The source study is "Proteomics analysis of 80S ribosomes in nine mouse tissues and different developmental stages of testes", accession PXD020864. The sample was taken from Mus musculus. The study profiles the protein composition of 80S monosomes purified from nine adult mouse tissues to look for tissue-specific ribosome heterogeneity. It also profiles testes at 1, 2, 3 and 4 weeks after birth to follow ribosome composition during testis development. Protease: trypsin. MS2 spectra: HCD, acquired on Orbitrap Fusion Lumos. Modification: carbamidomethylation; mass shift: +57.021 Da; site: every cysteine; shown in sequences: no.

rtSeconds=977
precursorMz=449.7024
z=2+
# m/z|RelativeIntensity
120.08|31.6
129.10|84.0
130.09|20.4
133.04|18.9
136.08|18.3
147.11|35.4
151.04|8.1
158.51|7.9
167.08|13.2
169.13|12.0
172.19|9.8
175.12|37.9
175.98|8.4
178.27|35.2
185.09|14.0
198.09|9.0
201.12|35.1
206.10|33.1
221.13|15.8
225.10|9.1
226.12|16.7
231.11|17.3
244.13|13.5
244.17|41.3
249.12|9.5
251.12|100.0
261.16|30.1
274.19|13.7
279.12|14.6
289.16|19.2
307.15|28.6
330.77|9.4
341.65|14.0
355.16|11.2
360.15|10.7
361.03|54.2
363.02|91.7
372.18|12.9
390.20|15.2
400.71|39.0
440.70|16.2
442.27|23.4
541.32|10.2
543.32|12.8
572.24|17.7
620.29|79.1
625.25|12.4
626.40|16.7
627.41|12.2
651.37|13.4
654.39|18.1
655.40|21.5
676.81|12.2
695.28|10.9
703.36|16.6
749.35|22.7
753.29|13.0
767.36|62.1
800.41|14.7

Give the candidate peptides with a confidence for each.
MFTEENK (prob. 95%)

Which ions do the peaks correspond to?
a2	251.12
y1-H2O	129.10
y5	620.29
y6	767.36
y1	147.11
F immonium	120.08
y2	261.16
y6-H2O	749.35
y1-NH3	130.09
prec-H2O^2	440.70
y3	390.20
b2	279.12
y2-NH3	244.13
y3-H2O	372.18

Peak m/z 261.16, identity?
The peak at m/z 261.16 comes from y2, that is, the last 2 residues (NK), charge 1+.

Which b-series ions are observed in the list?
b2.

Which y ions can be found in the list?
y1, y2, y3, y5 and y6.